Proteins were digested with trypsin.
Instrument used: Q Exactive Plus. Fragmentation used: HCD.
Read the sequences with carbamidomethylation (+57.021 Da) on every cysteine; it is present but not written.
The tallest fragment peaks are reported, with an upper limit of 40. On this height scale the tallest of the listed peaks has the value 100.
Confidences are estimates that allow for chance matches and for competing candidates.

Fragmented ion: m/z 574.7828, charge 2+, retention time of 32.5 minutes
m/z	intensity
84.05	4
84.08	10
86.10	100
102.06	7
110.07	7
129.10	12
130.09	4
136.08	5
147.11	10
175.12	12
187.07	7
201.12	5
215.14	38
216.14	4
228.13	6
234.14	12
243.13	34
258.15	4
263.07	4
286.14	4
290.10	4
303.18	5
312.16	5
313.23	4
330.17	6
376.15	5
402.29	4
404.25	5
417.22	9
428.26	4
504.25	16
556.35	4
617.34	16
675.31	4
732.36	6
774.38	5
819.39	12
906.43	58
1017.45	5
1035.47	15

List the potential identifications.
IESSDLSGANR
How sure: very high

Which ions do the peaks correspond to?
imm(E-H2O) (84.05), imm(L/I) (86.10), imm(E) (102.06), y1 (175.12), int LS (201.12), a2 (215.14), b2 (243.13), int LSG (258.15), int SSD (290.10), b3-H2O (312.16), b3 (330.17), y4 (417.22), y5 (504.25), y6 (617.34), y7 (732.36), y8 (819.39), y9 (906.43), y10-H2O (1017.45), y10 (1035.47)

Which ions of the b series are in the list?
b2 and b3.